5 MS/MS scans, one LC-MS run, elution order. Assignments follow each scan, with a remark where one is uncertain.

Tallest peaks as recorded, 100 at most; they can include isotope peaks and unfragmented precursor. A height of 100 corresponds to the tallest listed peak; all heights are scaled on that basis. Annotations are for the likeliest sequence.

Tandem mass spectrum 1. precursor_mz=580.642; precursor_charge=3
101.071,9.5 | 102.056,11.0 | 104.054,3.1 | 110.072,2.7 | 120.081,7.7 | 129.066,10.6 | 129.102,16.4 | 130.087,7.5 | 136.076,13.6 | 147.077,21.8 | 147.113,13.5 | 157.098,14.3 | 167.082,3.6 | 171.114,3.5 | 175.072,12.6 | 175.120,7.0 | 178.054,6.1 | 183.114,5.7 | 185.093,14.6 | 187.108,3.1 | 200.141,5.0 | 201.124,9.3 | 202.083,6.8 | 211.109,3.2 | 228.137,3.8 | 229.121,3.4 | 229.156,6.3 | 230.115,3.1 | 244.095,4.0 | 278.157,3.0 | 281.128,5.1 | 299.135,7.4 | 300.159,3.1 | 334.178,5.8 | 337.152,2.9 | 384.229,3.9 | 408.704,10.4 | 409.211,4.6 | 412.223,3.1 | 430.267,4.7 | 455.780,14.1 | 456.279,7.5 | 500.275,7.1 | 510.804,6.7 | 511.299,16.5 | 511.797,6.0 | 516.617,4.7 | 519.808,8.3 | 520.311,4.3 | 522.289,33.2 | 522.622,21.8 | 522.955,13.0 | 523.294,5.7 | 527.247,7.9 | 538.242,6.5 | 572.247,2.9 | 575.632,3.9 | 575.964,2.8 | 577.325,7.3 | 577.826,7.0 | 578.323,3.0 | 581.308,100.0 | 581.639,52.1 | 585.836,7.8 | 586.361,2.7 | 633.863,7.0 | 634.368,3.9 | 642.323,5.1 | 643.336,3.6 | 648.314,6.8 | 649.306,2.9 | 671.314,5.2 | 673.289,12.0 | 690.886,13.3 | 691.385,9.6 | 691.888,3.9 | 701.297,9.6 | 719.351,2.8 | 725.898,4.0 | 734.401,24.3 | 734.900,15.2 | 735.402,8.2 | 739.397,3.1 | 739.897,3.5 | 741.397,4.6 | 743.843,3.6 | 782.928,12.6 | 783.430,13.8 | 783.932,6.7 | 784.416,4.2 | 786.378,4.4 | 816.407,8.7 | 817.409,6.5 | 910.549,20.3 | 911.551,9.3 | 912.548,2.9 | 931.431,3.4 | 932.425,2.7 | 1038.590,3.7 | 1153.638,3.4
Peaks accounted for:
  101.071 immonium Q
  129.102 y1-H2O
  130.087 y1-NH3
  147.077 a2
  147.113 y1
  175.072 b2
  229.156 y2-NH3
  281.128 PSN-H2O internal
  299.135 PSN internal
  412.223 PSNL internal
  430.267 y4
  455.780 y8 2+
  456.279 y8 2+ M+1
  510.804 y9-H2O 2+
  511.299 y9-NH3 2+
  511.797 y9-NH3 2+ M+1
  519.808 y9 2+
  520.311 y9 2+ M+1
  522.289 y14 3+
  522.622 y14 3+ M+1
  522.955 y14 3+ M+2
  523.294 y14 3+ M+3
  527.247 PSNLD internal
  577.325 y10 2+
  577.826 y10 2+ M+1
  578.323 y10 2+ M+2
  633.863 y11 2+
  634.368 y11 2+ M+1
  690.886 y12 2+
  691.385 y12 2+ M+1
  691.888 y12 2+ M+2
  734.401 y13 2+
  734.900 y13 2+ M+1
  735.402 y13 2+ M+2
  782.928 y14 2+
  783.430 y14 2+ M+1
  783.932 y14 2+ M+2
  910.549 y8
  911.551 y8 M+1
  912.548 y8 M+2
  1153.638 y10
Proposed peptides:
- SSPSNLDQPNLRPSVK isolated at M+1 (confidence 99%)
Modified residues: none | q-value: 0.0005 | Order taken from the database: P9-R12, P13-V15

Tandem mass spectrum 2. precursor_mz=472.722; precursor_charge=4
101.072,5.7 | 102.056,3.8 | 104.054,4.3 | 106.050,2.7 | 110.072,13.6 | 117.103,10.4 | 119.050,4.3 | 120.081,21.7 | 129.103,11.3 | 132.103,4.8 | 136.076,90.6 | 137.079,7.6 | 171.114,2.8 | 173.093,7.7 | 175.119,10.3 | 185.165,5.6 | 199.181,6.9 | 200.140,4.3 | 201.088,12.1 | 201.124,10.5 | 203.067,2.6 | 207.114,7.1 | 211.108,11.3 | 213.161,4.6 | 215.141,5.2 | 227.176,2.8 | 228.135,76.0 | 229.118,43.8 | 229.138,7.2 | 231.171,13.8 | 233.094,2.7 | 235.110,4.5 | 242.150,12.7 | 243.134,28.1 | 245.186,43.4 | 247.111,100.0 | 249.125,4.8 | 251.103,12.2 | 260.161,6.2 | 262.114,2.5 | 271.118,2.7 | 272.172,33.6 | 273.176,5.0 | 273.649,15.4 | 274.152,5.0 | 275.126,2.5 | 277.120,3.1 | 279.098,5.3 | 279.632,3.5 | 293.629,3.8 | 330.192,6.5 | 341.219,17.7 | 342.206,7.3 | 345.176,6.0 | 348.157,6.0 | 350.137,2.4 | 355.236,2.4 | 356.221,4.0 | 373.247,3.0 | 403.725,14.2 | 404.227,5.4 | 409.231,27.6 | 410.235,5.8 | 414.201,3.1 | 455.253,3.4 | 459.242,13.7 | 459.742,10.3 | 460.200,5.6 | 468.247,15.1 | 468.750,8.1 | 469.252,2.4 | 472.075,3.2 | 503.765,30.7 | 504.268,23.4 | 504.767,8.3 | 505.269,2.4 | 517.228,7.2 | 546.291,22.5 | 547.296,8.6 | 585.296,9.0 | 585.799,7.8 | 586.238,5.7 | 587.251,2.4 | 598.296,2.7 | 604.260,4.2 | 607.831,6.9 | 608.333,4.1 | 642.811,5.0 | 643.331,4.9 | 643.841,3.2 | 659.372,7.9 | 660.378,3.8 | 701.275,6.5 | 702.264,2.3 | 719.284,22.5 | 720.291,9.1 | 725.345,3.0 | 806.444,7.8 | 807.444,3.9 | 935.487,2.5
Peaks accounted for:
  102.056 immonium E
  110.072 immonium H
  120.081 immonium F
  136.076 immonium Y
  137.079 immonium Y M+1
  173.093 b3 2+
  175.119 y1
  201.088 AE internal
  203.067 SD internal
  207.114 YA-CO internal
  235.110 YA internal
  249.125 EF-CO internal
  251.103 DY-CO internal
  272.172 y2
  273.176 y2 M+1
  273.649 y4 2+
  274.152 y4 2+ M+1
  275.126 HH internal
  277.120 EF internal
  279.098 DY internal
  293.629 b6-H2O 2+
  330.192 y5 2+
  345.176 b3
  348.157 AEF internal
  350.137 DYA internal
  403.725 y6 2+
  404.227 y6 2+ M+1
  409.231 y3
  410.235 y3 M+1
  459.242 y7-H2O 2+
  459.742 y7-H2O 2+ M+1
  460.200 b4
  468.247 y7 2+
  468.750 y7 2+ M+1
  469.252 y7 2+ M+2
  503.765 y8 2+
  504.268 y8 2+ M+1
  504.767 y8 2+ M+2
  505.269 y8 2+ M+3
  517.228 b5
  546.291 y4
  547.296 y4 M+1
  585.296 y9 2+
  585.799 y9 2+ M+1
  604.260 b6
  642.811 y10 2+
  659.372 y5
  660.378 y5 M+1
  701.275 b7-H2O
  702.264 b7-NH3
  719.284 b7
  720.291 b7 M+1
  806.444 y6
  807.444 y6 M+1
  935.487 y7
Proposed peptides:
- KTDDGSDYAEFLHHPR (confidence 99%)
Modified residues: none | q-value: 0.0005 | Order taken from the database: K1-D3

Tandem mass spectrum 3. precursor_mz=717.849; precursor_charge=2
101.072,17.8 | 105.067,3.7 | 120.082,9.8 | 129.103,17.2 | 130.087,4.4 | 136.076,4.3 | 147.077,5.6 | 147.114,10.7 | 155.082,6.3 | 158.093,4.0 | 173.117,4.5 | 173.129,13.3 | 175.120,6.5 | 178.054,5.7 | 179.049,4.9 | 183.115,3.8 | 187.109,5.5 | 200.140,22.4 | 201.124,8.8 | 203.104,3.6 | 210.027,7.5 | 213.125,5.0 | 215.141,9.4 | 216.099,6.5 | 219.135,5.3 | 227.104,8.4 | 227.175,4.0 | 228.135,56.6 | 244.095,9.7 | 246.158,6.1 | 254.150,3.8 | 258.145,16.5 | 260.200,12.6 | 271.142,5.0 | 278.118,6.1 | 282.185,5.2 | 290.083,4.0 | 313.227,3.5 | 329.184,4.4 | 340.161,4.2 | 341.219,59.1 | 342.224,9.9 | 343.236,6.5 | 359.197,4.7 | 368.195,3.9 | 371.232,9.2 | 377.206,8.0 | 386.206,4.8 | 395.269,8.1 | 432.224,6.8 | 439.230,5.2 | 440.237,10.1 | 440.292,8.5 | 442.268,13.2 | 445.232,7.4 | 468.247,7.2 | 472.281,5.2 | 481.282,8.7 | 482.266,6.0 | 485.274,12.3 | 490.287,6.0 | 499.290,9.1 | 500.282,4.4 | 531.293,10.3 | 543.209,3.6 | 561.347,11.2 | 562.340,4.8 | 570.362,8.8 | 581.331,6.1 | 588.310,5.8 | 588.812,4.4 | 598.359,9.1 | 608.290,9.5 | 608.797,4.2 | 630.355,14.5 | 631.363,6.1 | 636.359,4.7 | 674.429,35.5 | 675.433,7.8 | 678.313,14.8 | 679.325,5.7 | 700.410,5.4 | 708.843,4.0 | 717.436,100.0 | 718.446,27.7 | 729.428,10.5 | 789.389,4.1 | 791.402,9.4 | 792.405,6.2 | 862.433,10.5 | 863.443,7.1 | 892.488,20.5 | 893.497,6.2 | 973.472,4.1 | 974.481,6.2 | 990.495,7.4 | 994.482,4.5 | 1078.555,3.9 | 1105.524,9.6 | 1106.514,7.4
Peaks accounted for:
  136.076 immonium Y
  158.093 y1-NH3
  175.120 y1
  246.158 y2
  432.224 y4
  531.293 y5
  543.209 b6
  588.310 y11 2+
  588.812 y11 2+ M+1
  630.355 y6
  631.363 y6 M+1
  708.843 parent-H2O 2+
  729.428 y7
  892.488 y8
  893.497 y8 M+1
  1078.555 y10
Proposed peptides:
- SDGPGEYVVVGEAR (confidence 90%)
Modified residues: none | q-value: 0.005 | Order taken from the database: S1-G3, G5-E6, G11-E12

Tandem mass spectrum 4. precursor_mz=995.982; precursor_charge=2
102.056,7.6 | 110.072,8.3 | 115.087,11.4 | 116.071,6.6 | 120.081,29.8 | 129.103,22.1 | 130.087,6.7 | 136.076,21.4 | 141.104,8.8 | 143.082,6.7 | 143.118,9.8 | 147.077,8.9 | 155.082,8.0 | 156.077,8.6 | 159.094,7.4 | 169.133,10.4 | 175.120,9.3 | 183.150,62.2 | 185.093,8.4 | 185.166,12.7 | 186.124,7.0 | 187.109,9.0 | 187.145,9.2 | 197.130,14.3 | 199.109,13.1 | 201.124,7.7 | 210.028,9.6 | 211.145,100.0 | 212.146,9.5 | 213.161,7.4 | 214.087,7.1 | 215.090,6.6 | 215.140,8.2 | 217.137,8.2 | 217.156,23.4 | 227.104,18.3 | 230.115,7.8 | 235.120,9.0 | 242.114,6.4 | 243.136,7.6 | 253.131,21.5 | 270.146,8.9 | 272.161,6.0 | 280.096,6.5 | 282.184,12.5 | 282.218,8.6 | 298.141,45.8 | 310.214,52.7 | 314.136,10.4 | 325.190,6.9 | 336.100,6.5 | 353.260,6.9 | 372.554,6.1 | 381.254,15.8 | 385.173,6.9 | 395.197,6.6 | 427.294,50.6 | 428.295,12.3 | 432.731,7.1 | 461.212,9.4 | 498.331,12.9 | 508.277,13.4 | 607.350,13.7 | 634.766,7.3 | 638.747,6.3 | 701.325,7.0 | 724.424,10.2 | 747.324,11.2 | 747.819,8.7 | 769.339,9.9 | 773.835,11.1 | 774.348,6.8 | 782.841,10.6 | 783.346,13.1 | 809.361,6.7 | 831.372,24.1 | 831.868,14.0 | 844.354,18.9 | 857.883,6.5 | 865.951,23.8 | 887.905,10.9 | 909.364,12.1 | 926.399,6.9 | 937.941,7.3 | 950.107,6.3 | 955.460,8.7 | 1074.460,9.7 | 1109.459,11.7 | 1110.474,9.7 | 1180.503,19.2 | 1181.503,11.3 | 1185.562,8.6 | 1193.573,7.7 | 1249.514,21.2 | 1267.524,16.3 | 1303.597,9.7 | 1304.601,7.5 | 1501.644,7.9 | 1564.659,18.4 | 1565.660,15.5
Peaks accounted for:
  102.056 immonium E
  110.072 immonium H
  120.081 immonium F
  217.156 y2
  272.161 SIA internal
  298.141 PEA internal
  310.214 PLV internal
  314.136 SPE internal
  385.173 ASPE internal
  427.294 y4
  428.295 y4 M+1
  498.331 y5
  508.277 PEAPL internal
  724.424 y7
  747.324 b13 2+
  747.819 b13 2+ M+1
  773.835 b14-H2O 2+
  782.841 b14 2+
  783.346 b14 2+ M+1
  831.372 b15 2+
  831.868 b15 2+ M+1
  887.905 b16 2+
  909.364 b7
  1109.459 b9
  1180.503 b10
  1181.503 b10 M+1
  1249.514 b11-H2O
  1267.524 b11
  1564.659 b14
  1565.660 b14 M+1
Proposed peptides:
- FM(ox)NDTFHSIASPEAPLVV (confidence 80%)

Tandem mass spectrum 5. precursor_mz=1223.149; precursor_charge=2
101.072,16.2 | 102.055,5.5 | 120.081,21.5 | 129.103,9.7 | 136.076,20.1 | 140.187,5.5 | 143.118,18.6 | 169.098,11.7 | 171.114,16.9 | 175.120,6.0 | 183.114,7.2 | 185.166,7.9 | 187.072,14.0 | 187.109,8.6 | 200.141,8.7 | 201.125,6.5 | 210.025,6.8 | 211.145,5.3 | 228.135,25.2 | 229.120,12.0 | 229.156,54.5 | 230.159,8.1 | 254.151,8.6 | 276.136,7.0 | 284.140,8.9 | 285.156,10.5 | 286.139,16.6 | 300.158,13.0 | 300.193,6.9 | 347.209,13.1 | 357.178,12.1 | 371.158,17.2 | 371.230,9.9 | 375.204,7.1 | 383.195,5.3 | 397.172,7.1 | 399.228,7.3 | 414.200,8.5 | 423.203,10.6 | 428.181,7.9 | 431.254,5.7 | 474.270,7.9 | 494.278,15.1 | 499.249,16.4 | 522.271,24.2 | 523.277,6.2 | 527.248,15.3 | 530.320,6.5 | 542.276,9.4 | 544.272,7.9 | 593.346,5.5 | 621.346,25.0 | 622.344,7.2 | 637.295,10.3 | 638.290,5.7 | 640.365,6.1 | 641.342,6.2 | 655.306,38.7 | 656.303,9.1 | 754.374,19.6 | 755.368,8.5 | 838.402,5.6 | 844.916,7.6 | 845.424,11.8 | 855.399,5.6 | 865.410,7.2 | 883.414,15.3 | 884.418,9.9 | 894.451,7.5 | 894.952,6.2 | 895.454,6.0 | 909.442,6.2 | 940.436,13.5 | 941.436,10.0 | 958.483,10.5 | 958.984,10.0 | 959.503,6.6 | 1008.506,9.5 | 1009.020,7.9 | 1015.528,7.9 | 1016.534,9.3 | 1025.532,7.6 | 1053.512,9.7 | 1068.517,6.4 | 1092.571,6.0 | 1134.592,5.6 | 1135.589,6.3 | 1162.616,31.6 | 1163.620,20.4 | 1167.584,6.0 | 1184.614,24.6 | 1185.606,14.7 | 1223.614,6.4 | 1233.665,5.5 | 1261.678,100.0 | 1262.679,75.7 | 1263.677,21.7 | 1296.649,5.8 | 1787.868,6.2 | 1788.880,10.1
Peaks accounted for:
  101.072 immonium Q
  102.055 immonium E
  120.081 immonium F
  143.118 a2
  171.114 b2
  200.141 a3
  228.135 b3
  276.136 AGF internal
  285.156 GVQ internal
  286.139 VEG internal
  300.158 EGI internal
  347.209 a4
  357.178 QVE internal
  371.158 PTGD internal
  375.204 b4
  399.228 VEGI internal
  414.200 QVEG internal
  423.203 AGFF internal
  428.181 PTGDG internal
  431.254 y4
  494.278 a5
  522.271 b5
  523.277 b5 M+1
  527.248 PTGDGV internal
  530.320 y5
  593.346 a6
  621.346 b6
  622.344 b6 M+1
  640.365 y6-H2O
  641.342 y6-NH3
  844.916 b17 2+
  845.424 b17 2+ M+1
  894.451 b18 2+
  894.952 b18 2+ M+1
  895.454 b18 2+ M+2
  958.483 b19 2+
  958.984 b19 2+ M+1
  1015.528 b10
  1016.534 b10 M+1
  1162.616 b11
  1163.620 b11 M+1
  1167.584 y12-NH3
  1184.614 y12
  1261.678 b12
  1262.679 b12 M+1
  1263.677 b12 M+2
Proposed peptides:
- VAGFFVVGTHFVPTGDGVQVEGIL (confidence 99%)
Modified residues: none | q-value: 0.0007 | Order taken from the database: V1-A2, V7-H10, P13-G17, E21-L24

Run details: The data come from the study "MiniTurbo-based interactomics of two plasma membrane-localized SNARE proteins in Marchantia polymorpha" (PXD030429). Sample origin: Marchantia polymorpha. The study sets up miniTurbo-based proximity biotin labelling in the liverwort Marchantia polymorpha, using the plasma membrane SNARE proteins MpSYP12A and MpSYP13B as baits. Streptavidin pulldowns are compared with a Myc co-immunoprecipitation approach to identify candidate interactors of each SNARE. enzyme=trypsin. The fragmentation method was HCD, and the measurements were made on Q Exactive.